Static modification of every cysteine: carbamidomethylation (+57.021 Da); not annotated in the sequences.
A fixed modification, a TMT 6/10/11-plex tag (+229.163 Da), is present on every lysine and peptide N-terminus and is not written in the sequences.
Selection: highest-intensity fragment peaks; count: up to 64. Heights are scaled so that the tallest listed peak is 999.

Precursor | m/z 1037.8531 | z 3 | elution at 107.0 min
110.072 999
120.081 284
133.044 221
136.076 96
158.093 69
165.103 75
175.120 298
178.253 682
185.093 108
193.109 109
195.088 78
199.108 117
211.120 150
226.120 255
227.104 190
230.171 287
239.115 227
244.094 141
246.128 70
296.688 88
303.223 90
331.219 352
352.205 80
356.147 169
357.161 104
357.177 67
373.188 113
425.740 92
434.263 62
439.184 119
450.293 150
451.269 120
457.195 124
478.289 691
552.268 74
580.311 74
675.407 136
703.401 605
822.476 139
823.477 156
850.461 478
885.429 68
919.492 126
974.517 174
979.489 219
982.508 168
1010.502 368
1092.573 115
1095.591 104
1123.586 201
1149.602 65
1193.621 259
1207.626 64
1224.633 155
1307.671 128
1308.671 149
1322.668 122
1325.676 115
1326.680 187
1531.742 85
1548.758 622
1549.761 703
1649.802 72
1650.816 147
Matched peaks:
175.120 → y1+
451.269 → y3+
580.311 → y4+
979.489 → y8+
1092.573 → y9+
1193.621 → y10+
1322.668 → y11+
1548.758 → y13+
1649.802 → y14+
331.219 → b1+
478.289 → b2+
703.401 → b4+
850.461 → b5+
1010.502 → b6+
1123.586 → b7+
1224.633 → b8+
1325.676 → b9+
158.093 → y1-NH3+
1531.742 → y13-NH3+
885.429 → y15-NH3++
1307.671 → b9-H2O+
303.223 → a1+
450.293 → a2+
675.407 → a4+
822.476 → a5+
982.508 → a6+
1095.591 → a7+
199.108 → internal TP
211.120 → internal TH-CO
226.120 → internal PQ
227.104 → internal PE
239.115 → internal TH
244.094 → internal NE
356.147 → internal PEE
357.177 → internal NEL
373.188 → internal FPQ
457.195 → internal TPEE
110.072 → immonium H
120.081 → immonium F
133.044 → immonium C(cam)
136.076 → immonium Y
230.171 → intact tag
1308.671 → b9-H2O+ M+1
1549.761 → y13+ M+1
Proposed peptide: TFPQFCLTTHTPEETIEGVNELYR [0.99]
Elemental formula: C136[13C]4H212N33[15N]O44S
Intensity explained: 79%
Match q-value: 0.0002
Protein match: Metal-binding protein (Dhaf_4575, B8FWS8)
Measured neutral mass: 3110.537 Da
Stretches of unproven order: P3-Q4, P12-E13, E17-N20, L22-Y23

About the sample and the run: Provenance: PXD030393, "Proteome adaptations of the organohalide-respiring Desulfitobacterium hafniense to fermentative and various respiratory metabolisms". organism=Desulfitobacterium hafniense DCB-2. Sample conditions: strain: DCB-2; material: cells; extract: OFF-Gel peptide fraction; fraction: 02. The protease used was trypsin. These are HCD spectra acquired on Orbitrap Fusion Lumos.